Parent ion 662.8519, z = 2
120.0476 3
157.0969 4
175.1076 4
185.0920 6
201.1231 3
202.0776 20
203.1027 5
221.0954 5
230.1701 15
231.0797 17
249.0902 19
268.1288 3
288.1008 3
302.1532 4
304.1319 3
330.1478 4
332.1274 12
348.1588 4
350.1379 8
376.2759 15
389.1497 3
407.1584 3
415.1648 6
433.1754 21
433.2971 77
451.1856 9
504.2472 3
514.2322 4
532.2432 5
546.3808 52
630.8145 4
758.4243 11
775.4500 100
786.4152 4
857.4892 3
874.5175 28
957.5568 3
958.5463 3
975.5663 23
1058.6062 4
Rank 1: TTM[Oxidation]TVNDLGK[TMT6plex]
Confidence: very high
Molecular formula: C52[13C]4H98N13[15N]O20S
Residues the ladder does not order: N6-D7
Peak identities: 376.2759 y(1); 433.2971 y(2); 546.3808 y(3); 775.4500 y(5); 874.5175 y(6); 975.5663 y(7); 203.1027 b(2); 350.1379 b(3); 451.1856 b(4); 758.4243 y(5)-NH3; 857.4892 y(6)-NH3; 957.5568 y(7)-H2O; 958.5463 y(7)-NH3; 1058.6062 y(8)-CH4SO; 185.0920 b(2)-H2O; 332.1274 b(3)-H2O; 433.1754 b(4)-H2O; 532.2432 b(5)-H2O; 175.1076 a(2); 201.1231 internal-TV; 221.0954 internal-TM[Oxidation]-CO; 231.0797 internal-TM[Oxidation]-H2O; 249.0902 internal-TM[Oxidation]; 330.1478 internal-M[Oxidation]TV-H2O; 348.1588 internal-M[Oxidation]TV; 230.1701 intact tag

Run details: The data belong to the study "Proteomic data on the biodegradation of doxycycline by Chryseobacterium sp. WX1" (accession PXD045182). Taxon: Chryseobacterium sp. P567. Experimental condition: strain: WX1; material: cells; time: 24 h; medium: doxycycline degradation medium. The protein sample was treated with trypsin for digestion. Spectra from Orbitrap Exploris 480, fragmentation method HCD.